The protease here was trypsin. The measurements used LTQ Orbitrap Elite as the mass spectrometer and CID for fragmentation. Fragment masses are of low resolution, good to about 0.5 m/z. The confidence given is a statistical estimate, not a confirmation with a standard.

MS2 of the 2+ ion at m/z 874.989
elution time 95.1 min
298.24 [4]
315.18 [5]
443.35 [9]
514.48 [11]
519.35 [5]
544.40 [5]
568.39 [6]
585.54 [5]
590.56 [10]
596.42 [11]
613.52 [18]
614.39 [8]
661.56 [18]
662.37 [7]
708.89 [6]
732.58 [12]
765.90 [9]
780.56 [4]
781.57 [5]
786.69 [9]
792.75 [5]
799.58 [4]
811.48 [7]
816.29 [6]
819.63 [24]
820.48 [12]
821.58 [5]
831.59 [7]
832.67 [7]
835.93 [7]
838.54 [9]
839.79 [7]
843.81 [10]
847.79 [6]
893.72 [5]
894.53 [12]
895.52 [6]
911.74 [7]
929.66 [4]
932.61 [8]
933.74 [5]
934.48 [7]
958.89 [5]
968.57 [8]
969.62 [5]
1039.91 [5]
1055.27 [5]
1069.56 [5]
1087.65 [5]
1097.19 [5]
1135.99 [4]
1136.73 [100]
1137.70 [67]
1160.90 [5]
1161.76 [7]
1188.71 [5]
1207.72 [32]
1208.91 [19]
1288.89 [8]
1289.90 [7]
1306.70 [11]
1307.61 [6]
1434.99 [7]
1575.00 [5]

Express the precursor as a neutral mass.
1747.963 Da, obtained as 2 × (m/z − 1.00728).

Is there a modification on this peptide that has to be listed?
No, none.

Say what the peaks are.
1136.73	y10
1137.70	y10 isotope
1207.72	y11
1208.91	y11 isotope
613.52	b5
894.53	b8
514.48	y4
1306.70	y12
596.42	b5-NH3
443.35	b3
838.54	y7-NH3
968.57	y8
1288.89	y12-H2O
614.39	b5 isotope
1434.99	y13
895.52	b8 isotope
1307.61	y12 isotope
1575.00	b14
315.18	b2
969.62	y8 isotope
781.57	b7
298.24	b2-NH3

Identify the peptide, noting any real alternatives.
WQQVAPALPEDLIIR
Probability: 99%

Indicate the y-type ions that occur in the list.
y4, y8, y10, y11, y12 and y13.

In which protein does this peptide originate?
FAD-binding PCMH-type domain-containing protein (CFC21_078147, A0A9R1L0F1, Triticum aestivum), residues 272 to 286 (not unique: other genes encoding it, 1).

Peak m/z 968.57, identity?
Ion y8 is the peak at m/z 968.57: the last 8 residues (LPEDLIIR), charge 1+.